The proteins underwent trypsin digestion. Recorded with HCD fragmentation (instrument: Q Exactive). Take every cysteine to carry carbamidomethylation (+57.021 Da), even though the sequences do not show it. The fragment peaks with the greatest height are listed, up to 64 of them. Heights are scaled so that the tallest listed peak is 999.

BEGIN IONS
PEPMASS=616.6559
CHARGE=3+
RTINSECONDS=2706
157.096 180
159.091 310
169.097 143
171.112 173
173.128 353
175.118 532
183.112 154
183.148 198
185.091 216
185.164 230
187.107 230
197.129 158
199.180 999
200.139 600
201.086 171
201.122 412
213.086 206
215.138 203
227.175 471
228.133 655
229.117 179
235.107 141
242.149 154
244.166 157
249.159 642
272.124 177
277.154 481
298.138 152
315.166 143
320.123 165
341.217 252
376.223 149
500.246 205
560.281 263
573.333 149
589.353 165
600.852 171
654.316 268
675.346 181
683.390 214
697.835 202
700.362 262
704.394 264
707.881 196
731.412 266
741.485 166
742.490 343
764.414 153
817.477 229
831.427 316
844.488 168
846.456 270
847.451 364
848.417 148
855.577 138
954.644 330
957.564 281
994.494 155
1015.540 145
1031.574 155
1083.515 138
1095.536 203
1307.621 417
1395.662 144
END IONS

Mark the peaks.
199.180 (a2+); 227.175 (b2+); 1307.621 (y11+); 654.316 (y11++); 700.362 (y6+); 341.217 (b3+); 500.246 (y4+); 1095.536 (y9+); 697.835 (y12++); 994.494 (y8+); 315.166 (internal NIS)

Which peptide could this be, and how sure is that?
LLNISPDTFFSIHTDK
Confidence: near certain, 99%

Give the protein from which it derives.
NADPH--cytochrome P450 reductase (LOC104242258, A0A1U7Y8L3, Nicotiana sylvestris), residues 370 to 385 (shared; other genes: 2).